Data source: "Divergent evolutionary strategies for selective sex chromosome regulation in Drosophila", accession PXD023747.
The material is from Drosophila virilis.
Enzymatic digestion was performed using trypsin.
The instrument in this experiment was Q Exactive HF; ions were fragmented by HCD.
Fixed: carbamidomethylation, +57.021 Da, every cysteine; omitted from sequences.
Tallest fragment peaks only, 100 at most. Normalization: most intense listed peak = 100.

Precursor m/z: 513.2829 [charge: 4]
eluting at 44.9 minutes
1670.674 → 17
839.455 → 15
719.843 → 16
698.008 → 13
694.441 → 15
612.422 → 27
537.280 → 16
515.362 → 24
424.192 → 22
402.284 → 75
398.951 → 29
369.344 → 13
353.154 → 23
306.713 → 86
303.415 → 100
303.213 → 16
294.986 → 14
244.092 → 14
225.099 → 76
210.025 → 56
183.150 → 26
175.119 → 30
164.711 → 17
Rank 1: SHQALENTSKVQDPIVKR
Confidence in the match: 99%
Could also be: none
Modified residues: none; Formula: C87H148N28O29; Theoretical neutral mass: 2049.0967 Da; Backbone bonds with an ion: 9 of 17; Protein's organism: Drosophila virilis; Neutral mass: 2049.102 Da; Stretches of unproven order: S1-H2, E6-D13
Interpreted peaks:
mz,ion
175.119,y1
303.213,y2
402.284,y3
515.362,y4
612.422,y5
306.713,y5^2
225.099,b2
353.154,b3
424.192,b4
537.280,b5
719.843,b13^2
244.092,int EN